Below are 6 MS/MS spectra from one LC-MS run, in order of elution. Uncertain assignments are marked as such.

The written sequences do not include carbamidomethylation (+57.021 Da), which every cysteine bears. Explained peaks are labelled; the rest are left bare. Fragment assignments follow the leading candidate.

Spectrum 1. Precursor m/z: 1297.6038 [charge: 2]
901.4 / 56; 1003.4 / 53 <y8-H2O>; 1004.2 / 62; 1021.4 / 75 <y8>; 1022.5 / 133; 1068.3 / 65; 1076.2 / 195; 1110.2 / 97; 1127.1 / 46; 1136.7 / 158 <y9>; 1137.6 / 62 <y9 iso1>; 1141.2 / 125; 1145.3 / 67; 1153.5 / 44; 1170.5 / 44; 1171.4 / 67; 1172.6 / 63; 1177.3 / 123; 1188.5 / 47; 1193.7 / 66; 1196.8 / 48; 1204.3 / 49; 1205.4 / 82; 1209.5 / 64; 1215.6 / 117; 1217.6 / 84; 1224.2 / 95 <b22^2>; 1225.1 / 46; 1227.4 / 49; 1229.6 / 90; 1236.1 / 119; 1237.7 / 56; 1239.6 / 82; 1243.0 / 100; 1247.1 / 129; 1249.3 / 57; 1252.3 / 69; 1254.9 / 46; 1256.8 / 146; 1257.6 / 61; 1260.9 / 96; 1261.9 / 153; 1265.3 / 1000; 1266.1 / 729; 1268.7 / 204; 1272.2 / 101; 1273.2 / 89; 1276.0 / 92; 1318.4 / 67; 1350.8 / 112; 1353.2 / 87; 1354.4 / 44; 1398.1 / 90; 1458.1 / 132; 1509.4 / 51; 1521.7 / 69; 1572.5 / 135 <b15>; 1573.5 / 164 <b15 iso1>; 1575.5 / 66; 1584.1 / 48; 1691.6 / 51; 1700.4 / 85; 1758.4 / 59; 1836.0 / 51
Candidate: RAGAEGSSNVFSM[Oxidation]FDQTQIQEFK as its M+1 isotope
Estimated probability: 0.60
Precursor neutral mass: 2593.193 Da (M+1 peak)

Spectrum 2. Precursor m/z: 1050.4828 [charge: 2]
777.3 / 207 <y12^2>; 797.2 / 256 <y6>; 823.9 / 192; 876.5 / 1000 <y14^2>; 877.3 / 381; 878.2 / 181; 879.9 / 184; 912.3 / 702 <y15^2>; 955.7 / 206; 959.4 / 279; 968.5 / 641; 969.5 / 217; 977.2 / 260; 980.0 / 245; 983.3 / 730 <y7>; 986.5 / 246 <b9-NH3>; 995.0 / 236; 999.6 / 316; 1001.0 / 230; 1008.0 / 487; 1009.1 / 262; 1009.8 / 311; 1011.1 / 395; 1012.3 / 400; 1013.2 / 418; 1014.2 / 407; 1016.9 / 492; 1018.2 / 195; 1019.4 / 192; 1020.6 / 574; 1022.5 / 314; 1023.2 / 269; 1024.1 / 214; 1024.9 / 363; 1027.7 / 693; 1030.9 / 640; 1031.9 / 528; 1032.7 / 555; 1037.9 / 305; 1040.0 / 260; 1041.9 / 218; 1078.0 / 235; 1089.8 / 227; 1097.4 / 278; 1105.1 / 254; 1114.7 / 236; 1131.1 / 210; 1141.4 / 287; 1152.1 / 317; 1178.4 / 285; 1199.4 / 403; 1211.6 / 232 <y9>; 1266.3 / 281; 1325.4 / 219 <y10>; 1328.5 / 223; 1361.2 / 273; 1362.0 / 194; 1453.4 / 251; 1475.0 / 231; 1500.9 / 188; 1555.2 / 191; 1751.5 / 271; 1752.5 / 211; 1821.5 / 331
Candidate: EFAPTEVNDIWKYEDDK as its M+1 isotope
Estimated probability: 0.98
Modified residues: none
Theoretical neutral mass: 2097.9531 Da
Bond coverage: 7 of 16
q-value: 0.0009
Precursor neutral mass: 2098.951 Da (M+1 peak)

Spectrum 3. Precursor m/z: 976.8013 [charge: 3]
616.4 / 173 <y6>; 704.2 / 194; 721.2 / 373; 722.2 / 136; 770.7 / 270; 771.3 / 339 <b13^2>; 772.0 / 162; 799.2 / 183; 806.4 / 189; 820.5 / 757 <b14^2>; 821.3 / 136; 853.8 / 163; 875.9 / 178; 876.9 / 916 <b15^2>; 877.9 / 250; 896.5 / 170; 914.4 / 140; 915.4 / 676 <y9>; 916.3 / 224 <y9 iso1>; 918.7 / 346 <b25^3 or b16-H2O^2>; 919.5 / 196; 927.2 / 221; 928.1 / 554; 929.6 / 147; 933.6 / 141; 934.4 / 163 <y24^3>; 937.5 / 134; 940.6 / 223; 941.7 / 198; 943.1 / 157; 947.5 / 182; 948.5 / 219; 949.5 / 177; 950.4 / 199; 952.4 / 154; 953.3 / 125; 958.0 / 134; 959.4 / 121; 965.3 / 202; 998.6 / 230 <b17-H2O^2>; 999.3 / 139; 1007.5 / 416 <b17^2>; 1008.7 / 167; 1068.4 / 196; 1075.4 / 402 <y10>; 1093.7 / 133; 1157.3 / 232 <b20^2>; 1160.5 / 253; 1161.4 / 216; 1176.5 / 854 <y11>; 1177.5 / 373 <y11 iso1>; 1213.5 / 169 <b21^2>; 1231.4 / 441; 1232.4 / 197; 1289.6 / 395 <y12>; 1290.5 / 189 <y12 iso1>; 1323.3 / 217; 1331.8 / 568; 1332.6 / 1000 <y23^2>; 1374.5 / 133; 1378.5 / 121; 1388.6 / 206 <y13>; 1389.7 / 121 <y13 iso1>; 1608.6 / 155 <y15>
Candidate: AGHPFMWNEHLGYVLTCPSN[Deamidated]LGTGLR
Estimated probability: 0.85
Modified residues: deamidation on N20
Theoretical neutral mass: 2927.3847 Da
Bond coverage: 10 of 25
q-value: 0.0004
Precursor neutral mass: 2927.382 Da

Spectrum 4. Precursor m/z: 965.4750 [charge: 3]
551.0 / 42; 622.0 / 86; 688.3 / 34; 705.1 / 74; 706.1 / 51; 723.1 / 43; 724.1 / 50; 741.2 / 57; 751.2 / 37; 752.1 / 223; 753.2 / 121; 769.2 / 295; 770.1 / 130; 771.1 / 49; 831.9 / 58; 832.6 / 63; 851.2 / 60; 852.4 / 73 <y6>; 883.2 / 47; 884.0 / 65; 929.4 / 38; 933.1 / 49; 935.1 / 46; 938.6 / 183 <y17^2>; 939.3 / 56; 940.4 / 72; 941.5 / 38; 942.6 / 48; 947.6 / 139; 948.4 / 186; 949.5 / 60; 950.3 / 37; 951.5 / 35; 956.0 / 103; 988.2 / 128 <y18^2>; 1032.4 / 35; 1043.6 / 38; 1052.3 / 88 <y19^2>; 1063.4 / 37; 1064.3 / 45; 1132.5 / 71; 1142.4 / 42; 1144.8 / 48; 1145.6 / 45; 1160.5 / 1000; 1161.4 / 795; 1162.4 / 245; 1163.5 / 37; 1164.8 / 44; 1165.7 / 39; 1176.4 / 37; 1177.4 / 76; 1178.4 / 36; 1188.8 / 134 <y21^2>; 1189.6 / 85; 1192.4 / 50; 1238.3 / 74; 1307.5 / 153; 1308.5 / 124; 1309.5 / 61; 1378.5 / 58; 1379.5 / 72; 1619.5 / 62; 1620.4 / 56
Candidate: STMVVSWQ[Deamidated]VPVNDGGSQVIGYHLEYK
Estimated probability: 0.40
Other candidates: STMVVSWQVPVNDGGSQVIGYHLEYK as its M+1 isotope (confidence 0.15); STMVVSWQVPVN[Deamidated]DGGSQVIGYHLEYK (confidence 0.05)
Precursor neutral mass: 2893.403 Da

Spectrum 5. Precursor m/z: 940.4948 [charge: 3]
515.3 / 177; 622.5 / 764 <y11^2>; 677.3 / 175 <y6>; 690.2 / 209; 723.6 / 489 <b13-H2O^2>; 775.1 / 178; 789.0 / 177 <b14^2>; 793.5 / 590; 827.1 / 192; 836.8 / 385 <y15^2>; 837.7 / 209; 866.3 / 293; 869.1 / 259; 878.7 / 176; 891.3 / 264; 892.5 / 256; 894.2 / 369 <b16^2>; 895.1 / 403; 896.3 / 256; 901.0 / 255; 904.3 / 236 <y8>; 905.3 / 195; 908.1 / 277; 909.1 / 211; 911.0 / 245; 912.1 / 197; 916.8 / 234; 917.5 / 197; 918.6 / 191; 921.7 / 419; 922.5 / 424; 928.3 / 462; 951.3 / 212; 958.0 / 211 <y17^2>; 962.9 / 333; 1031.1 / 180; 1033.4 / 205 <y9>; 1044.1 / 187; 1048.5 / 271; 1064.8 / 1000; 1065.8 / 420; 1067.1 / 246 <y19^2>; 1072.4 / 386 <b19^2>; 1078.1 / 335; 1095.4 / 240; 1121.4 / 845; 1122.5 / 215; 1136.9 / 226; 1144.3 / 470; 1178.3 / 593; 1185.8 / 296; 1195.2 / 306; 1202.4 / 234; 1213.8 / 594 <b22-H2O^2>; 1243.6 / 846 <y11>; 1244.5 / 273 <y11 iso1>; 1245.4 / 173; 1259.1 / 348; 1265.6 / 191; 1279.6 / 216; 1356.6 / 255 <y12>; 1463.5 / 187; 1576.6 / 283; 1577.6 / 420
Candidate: N[Deamidated]PTLFIFAENDTVIPLEQVSTLTQK
Estimated probability: 0.65
Other candidates: NPTLFIFAEN[Deamidated]DTVIPLEQVSTLTQK (confidence 0.05)
These differ only in where the modification sits.
Precursor neutral mass: 2818.463 Da

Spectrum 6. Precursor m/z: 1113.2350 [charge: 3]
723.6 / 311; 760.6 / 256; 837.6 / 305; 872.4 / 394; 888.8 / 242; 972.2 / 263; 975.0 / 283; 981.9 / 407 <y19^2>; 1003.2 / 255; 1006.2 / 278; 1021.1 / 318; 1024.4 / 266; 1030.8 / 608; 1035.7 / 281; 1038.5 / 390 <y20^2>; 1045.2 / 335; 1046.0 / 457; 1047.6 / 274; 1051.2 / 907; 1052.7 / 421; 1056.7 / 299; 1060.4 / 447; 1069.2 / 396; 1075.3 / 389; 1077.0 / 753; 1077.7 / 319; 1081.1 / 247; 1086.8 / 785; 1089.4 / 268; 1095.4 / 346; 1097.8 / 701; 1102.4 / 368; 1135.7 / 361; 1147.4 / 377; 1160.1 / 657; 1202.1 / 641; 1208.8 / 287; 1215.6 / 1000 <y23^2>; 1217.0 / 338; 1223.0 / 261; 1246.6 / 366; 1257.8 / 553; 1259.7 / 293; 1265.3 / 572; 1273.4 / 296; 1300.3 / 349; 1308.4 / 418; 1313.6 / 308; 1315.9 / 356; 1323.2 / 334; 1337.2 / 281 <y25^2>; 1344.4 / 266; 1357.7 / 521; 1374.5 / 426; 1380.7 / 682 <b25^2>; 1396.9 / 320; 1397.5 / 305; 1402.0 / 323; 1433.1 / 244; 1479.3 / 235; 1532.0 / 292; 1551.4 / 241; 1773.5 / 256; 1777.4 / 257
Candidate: QFEMEELILELAAQVLEDKGVGFGLVDSEK as its M+1 isotope
Estimated probability: 0.45
Precursor neutral mass: 3336.683 Da (M+1 peak)

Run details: Digestion: trypsin. Ion dissociation was performed by CID. Expect fragment mass errors of up to 0.5 m/z.